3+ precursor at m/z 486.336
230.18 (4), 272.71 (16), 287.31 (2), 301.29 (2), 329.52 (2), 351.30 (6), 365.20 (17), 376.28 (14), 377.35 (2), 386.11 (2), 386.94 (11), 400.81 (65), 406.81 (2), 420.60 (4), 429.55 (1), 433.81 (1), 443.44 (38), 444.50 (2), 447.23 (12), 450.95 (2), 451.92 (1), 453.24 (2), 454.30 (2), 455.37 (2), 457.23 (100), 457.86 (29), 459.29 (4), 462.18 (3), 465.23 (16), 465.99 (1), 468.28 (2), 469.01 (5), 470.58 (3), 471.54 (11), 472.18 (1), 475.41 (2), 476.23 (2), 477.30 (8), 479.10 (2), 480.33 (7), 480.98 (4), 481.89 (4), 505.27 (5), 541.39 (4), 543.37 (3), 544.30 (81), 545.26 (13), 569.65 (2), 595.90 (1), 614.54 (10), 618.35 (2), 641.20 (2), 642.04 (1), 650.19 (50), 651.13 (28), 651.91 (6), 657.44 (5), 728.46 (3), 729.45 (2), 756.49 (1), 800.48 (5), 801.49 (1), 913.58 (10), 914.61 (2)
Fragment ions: y1 = 376.28 | y2 = 447.23 | y3 = 544.30 | y3(2+) = 272.71 | b4 = 913.58 | b4(2+) = 457.23 | b6(2+) = 541.39 | y1 iso1 = 377.35 | y3 iso1 = 545.26 | b4 iso1 = 914.61
Possible identities: {"[TMT6plex]-K[TMT6plex]LVNPAK[TMT6plex]": "90%"}
Modified residues: a TMT 6/10/11-plex tag on the N-terminus, a TMT 6/10/11-plex tag on K1 and a TMT 6/10/11-plex tag on K7
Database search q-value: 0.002
Source protein: MPN domain-containing protein (MPND, Q8N594)
Position in protein: 133-139
Species: Homo sapiens
Observed mass: 1455.986 Da

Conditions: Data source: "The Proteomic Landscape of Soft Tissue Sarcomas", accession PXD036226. The sample was obtained from Homo sapiens. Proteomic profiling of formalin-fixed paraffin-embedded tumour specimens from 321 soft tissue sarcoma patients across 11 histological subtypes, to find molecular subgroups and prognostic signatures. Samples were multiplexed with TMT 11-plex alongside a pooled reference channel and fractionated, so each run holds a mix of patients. The sample: material: formalin-fixed paraffin-embedded tumour tissue; clinical group: soft tissue sarcoma; mixed: 10 sarcoma patient samples plus pooled reference; fraction: high-pH fraction 05. Proteolysis: trypsin. Spectra from Orbitrap Fusion Lumos, fragmentation method CID. The fragment scans are low resolution (about ±0.5 m/z).